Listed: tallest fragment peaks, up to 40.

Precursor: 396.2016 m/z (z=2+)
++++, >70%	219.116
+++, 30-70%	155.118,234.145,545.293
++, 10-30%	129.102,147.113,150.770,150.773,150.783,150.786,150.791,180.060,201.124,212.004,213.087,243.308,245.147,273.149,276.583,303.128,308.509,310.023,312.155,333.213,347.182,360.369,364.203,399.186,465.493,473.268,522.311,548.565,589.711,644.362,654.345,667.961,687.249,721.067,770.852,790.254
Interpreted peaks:
147.113: y_1
234.145: y_2
333.213: y_3
545.293: y_5
273.149: y_5^2
644.362: y_6
129.102: y_1-H2O
219.116: a_2
364.203: precursor-CH4SO^2
312.155: VPD internal
399.186: PDVS internal
Candidate peptides:
- M[Oxidation]VPDVSK	99%
Mods: oxidation on M1
Elemental formula: C33H58N8O12S
Error: -1.1 ppm
Share of listed intensity explained: 45%
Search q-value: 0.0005
Source protein: spermidine synthase (CHLRE_12g558450v5, A8JGX0)
Residues: 127-133
Species: Chlamydomonas reinhardtii
Measured neutral mass: 790.389 Da
Order taken from the database: P3-D4

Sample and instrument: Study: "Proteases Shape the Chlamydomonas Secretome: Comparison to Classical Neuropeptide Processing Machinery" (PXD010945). The sample originates from Chlamydomonas reinhardtii. Protease for the digest: trypsin. Instrument used: Orbitrap Fusion.